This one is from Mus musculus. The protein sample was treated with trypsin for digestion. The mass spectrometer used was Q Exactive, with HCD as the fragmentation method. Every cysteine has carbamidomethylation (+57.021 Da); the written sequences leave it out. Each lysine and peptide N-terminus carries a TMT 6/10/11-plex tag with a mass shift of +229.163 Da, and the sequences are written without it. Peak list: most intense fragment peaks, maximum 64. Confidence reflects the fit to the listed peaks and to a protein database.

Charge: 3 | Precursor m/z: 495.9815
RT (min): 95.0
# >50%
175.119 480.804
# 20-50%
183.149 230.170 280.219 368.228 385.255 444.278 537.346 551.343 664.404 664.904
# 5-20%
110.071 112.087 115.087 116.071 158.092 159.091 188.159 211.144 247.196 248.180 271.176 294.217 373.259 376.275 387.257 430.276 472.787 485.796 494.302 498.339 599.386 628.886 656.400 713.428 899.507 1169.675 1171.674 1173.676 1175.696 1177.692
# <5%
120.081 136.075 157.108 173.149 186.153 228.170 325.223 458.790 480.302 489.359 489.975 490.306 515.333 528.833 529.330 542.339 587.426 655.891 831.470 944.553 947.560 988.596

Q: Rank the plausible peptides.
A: KWNTIPLR (99%)

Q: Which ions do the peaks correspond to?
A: imm. R-NH3 = 112.087 | y1-H2O = 157.108 | y1-NH3 = 158.092 | imm. W = 159.091 | y1 = 175.119 | IP-CO internal = 183.149 | IP internal = 211.144 | tag ion = 230.170 | y2-NH3 = 271.176 | b1(2+) = 294.217 | y3-NH3 = 368.228 | y3 = 385.255 | b2(2+) = 387.257 | b3(2+) = 444.278 | b4-H2O(2+) = 485.796 | precursor-H2O(3+) = 489.975 | precursor-NH3(3+) = 490.306 | y4 = 498.339 | b5-H2O(2+) = 542.339 | b5(2+) = 551.343 | b1 = 587.426 | y5 = 599.386 | y6 = 713.428 | y7 = 899.507 | b4 = 988.596

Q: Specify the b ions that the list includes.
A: b1, b2, b3, b4 and b5.

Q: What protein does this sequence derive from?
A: Inactive tyrosine-protein kinase PEAK1 (Peak1, Q69Z38), residues 291 to 298.

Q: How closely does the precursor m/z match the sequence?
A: Compared with the calculated m/z (495.9817), the error amounts to -0.4 ppm.